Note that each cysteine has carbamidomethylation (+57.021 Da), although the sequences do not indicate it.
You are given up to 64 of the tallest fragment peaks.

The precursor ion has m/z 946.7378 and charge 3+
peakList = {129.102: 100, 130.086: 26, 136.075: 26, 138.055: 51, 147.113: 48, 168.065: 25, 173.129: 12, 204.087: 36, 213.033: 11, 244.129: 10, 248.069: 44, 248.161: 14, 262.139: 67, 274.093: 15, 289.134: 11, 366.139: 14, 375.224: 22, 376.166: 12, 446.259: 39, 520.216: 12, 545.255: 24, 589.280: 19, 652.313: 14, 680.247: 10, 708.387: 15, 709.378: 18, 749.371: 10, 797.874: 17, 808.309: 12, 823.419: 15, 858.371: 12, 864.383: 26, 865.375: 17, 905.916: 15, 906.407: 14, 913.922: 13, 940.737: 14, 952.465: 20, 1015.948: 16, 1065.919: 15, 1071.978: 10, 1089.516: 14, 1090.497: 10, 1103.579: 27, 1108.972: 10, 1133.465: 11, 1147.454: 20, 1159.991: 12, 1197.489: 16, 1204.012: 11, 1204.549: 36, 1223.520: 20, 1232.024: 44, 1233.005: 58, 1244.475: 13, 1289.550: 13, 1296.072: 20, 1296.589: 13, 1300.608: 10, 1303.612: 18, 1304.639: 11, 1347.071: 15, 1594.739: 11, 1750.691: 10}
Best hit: SCKGSCQGYSEYQVDHEDYVALDK (prob. 0.99)
PTMs: only the fixed ones
Molecular formula: C119H176N32O45S2
Precursor error: +0.2 ppm
Explained intensity: 62%
Source protein: Fibrinogen C-terminal domain-containing protein (fga, A0A8C4DM08)
Protein positions: 173-196
Organism: Dicentrarchus labrax
Marked peaks: {"147.113": "y(1) +K", "262.139": "y(2) +D", "375.224": "y(3) +L", "446.259": "y(4) +A", "708.387": "y(6) +YV", "823.419": "y(7) +D", "952.465": "y(8) +E", "1089.516": "y(9) +H", "545.255": "y(9) 2+", "1204.549": "y(10) +D", "1303.612": "y(11) +V", "652.313": "y(11) 2+", "1594.739": "y(13) +YQ", "797.874": "y(13) 2+", "905.916": "y(15) 2+ +SE", "1015.948": "y(17) 2+ +GY", "1159.991": "y(19) 2+ +CQ", "1232.024": "y(21) 2+ +GS", "1296.072": "y(22) 2+ +K", "864.383": "y(22) 3+", "248.069": "b(2) +SC", "376.166": "b(3) +K", "520.216": "b(5) +GS", "680.247": "b(6) +C", "808.309": "b(7) +Q", "1244.475": "b(11)", "1065.919": "b(18) 2+", "1147.454": "b(19) 2+ +Y", "129.102": "y(1)-H2O", "130.086": "y(1)-NH3", "244.129": "y(2)-H2O", "1223.520": "y(21)-NH3 2+", "940.737": "parent-H2O 3+", "289.134": "internal-CK", "136.075": "imm Y"}

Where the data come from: Taxonomy: Dicentrarchus labrax. The sample: material: blood serum. Digest: trypsin. Analysis was carried out on Orbitrap Exploris 480.